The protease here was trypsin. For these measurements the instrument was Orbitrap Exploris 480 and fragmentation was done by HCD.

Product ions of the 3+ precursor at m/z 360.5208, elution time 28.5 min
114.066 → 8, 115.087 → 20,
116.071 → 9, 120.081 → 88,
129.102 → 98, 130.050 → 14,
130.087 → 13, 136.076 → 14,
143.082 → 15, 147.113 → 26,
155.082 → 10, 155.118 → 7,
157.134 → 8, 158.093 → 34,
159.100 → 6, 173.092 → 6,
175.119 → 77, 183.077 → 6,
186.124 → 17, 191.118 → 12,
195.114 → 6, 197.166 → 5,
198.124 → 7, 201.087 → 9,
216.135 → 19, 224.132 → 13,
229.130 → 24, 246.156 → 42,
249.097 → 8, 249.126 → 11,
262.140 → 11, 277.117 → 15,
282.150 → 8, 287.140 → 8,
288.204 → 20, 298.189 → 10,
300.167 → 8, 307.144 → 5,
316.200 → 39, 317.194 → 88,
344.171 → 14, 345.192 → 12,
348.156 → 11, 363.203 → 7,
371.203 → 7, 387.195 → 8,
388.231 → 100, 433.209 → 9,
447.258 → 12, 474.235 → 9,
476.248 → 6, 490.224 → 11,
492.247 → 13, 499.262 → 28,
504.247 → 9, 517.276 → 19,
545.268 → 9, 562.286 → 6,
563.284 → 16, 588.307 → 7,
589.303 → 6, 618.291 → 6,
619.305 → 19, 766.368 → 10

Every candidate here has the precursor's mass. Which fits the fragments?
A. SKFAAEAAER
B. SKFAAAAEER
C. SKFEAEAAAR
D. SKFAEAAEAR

Pick C, SKFEAEAAAR.

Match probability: 0.99
Explained peaks: 115.087 (int(AA-CO)) | 120.081 (imm(F)) | 143.082 (int(AA)) | 158.093 (y1-NH3) | 159.100 (y3^2) | 173.092 (int(EA-CO)) | 175.119 (y1) | 183.077 (int(EA-H2O)) | 198.124 (b2-H2O) | 201.087 (int(EA)) | 216.135 (b2) | 229.130 (y2-NH3) | 246.156 (y2) | 249.126 (int(FE-CO)) | 277.117 (int(FE)) | 300.167 (y3-NH3) | 317.194 (y3) | 345.192 (b3-H2O) | 348.156 (int(FEA)) | 363.203 (b3) | 371.203 (y4-NH3) | 388.231 (y4) | 474.235 (b4-H2O) | 476.248 (int(KFEA)) | 492.247 (b4) | 499.262 (y5-H2O) | 517.276 (y5) | 545.268 (b5-H2O) | 563.284 (b5) | 588.307 (y6)